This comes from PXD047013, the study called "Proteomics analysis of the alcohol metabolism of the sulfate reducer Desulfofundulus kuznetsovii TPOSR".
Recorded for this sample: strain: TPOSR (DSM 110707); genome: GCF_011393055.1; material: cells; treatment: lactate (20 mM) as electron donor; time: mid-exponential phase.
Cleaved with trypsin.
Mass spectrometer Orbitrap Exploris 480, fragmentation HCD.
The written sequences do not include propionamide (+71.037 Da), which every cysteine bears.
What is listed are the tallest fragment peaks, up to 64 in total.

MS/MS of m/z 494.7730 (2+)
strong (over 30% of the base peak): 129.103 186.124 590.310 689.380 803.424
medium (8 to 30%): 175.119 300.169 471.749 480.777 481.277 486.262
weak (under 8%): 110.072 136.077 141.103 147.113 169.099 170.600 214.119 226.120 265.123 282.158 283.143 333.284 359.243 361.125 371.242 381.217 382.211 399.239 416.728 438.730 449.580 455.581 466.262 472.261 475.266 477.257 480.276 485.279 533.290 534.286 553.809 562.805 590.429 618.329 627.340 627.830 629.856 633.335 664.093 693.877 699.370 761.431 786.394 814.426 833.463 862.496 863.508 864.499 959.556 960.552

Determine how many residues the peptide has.
A total of 9 residues.

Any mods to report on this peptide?
No, there is none to report.

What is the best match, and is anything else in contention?
  GKNVGCAIR (prob. 99%)

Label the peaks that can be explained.
175.12,y1
359.24,y3
533.29,y4
590.31,y5
689.38,y6
803.42,y7
466.26,y8 2+
186.12,b2
300.17,b3
399.24,b4
814.43,b8
786.39,y7-NH3
169.10,b2-NH3
282.16,b3-H2O
283.14,b3-NH3
382.21,b4-NH3
371.24,a4
486.26,precursor-NH3 2+
214.12,int(NV)

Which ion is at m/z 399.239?
The identity of the m/z 399.239 peak is b4: the first 4 residues (GKNV), charge 1+.

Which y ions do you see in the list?
y1, y3, y4, y5, y6, y7 and y8.

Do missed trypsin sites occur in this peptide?
The peptide has 1, after K2.